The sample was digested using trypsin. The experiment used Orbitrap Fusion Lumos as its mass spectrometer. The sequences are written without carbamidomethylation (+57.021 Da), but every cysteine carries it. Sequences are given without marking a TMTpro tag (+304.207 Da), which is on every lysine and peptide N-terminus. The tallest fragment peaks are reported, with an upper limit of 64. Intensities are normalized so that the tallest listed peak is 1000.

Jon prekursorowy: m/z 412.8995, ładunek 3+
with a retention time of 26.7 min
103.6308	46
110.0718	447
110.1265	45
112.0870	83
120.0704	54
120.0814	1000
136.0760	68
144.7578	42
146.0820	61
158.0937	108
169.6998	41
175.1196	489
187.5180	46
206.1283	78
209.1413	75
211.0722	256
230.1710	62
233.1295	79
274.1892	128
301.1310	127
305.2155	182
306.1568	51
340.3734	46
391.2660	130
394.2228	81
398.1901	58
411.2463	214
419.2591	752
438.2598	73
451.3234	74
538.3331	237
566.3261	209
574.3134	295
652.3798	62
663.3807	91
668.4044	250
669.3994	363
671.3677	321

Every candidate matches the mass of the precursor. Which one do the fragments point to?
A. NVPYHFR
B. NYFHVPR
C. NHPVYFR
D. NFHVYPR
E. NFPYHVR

Answer: E (NFPYHVR). Match counts for b and y ions: 2 for A, 2 for B, 2 for C, 4 for D and 9 for E.

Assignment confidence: very high
Peak identities:
120.0814: immonium F
419.2591: b1
175.1196: y1
110.0718: immonium H
671.3677: y5
574.3134: y4
538.3331: a2
411.2463: y3
566.3261: b2
305.2155: cleaved tag
391.2660: a1
274.1892: y2
301.1310: int YH
158.0937: y1-NH3
663.3807: b3
112.0870: immonium R-NH3
394.2228: y3-NH3
206.1283: y3^2
136.0760: immonium Y